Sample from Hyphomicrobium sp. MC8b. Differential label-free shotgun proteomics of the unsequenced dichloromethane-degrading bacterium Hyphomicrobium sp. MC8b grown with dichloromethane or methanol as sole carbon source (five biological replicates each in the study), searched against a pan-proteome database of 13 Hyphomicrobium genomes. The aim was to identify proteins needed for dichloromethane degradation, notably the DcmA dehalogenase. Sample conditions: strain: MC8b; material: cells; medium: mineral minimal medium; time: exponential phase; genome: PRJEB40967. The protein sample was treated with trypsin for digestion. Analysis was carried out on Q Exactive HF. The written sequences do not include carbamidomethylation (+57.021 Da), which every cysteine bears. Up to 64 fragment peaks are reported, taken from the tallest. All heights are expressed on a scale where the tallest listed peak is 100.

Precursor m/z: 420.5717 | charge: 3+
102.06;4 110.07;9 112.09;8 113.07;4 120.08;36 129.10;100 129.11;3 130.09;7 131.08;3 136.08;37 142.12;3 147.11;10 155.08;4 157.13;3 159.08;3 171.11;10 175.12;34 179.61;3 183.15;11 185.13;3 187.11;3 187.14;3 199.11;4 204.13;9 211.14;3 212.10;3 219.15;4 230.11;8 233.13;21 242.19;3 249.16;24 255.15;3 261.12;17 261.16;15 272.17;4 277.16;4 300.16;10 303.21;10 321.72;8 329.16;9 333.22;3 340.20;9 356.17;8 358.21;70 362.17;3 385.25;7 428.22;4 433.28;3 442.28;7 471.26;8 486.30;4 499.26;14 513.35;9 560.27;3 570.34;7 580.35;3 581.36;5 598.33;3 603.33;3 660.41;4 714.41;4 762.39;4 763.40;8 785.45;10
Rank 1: TPYIADLKPGGK, confident, 99%
Mods: none
Molecular formula: C58H94N14O17
Theoretical neutral mass: 1258.6921 Da
Precursor mass error: +0.9 ppm
Source protein: Dihydroxy-acid dehydratase (ilvD, A0A1I7NES2)
Residues whose order the peaks leave open: T1-P2, D6-L7
Fragment matches: 129.10 is y1-18, 358.21 is y4, 136.08 is immonium Y, 261.16 is y3, 147.11 is y1, 171.11 is a2, 300.16 is IAD internal, 785.45 is y8, 340.20 is y4-18, 204.13 is y2, 130.09 is y1-17, 486.30 is y5, 199.11 is b2, 714.41 is y7, 362.17 is b3, 179.61 is y4^2+, 187.11 is y2-17, 131.08 is y3^2+, 560.27 is PYIAD internal, 212.10 is PGG internal
Apparently also in the isolation window: RGDVAVFKLPR, charge 3, m/z 419.92; its peaks: 175.12 is y1, 272.17 is y2, 329.16 is b3, 428.22 is b4, 499.26 is b5, 513.35 is y4, 598.33 is b6, 660.41 is y5